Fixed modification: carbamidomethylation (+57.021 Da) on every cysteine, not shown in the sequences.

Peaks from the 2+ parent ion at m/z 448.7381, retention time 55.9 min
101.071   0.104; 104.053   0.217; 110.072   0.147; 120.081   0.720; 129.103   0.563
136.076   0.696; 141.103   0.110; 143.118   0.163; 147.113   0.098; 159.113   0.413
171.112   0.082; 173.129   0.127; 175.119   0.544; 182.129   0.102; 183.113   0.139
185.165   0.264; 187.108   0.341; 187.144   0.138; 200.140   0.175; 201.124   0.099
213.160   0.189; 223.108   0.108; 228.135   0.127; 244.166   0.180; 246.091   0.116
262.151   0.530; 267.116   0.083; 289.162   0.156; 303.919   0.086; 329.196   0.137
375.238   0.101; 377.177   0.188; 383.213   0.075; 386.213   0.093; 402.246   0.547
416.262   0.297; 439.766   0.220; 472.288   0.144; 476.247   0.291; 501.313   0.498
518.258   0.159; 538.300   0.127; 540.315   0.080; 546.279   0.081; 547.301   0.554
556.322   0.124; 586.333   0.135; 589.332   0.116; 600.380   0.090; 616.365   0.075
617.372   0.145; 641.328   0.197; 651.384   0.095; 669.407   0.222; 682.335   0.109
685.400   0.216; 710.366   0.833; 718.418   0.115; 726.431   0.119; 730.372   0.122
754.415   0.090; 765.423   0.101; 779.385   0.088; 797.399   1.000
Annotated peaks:
175.119 y1
416.262 y3
547.301 y4
710.366 y5
797.399 y6
187.108 b2
779.385 y6-H2O
159.113 a2
101.071 Q immonium
104.053 M immonium
136.076 Y immonium
Likeliest peptide: VSYMQLR 0.99
Mods: none
Elemental formula: C39H65N11O11S
Theoretical neutral mass: 895.4586 Da
Explained intensity: 35%

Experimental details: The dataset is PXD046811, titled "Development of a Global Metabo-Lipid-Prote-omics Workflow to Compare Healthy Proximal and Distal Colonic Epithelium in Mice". Sample source (organism): Mus musculus. Sample details: genotype: wild type; health: healthy. The peptides come from proteins digested with trypsin. Acquisition: HCD on Q Exactive HF-X.